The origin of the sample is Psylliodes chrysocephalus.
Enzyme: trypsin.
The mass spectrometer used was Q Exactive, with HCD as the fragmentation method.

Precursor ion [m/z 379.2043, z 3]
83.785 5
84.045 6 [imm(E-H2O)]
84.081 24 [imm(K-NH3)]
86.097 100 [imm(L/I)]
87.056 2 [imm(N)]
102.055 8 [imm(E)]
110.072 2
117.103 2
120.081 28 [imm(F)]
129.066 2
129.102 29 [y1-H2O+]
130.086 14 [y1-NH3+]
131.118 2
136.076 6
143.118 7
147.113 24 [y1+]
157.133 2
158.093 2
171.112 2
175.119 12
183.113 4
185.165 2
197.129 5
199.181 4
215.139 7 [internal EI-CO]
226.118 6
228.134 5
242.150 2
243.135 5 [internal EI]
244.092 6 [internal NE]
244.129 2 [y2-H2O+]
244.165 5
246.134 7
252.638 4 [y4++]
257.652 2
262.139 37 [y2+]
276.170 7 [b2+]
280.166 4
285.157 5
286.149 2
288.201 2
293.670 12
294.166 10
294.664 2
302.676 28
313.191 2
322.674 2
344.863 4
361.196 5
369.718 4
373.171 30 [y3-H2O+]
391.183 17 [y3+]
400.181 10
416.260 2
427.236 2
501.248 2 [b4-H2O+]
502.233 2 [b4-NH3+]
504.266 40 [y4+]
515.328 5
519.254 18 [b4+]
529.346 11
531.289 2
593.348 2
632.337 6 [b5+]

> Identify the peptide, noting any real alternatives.
FKNEIIEDK
P(correct): 99%

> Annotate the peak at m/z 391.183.
m/z 391.183 is y3+: the last 3 residues (EDK), charge 1+.

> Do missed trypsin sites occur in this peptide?
The peptide has 1, after K2.

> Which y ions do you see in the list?
y1, y2, y3 and y4.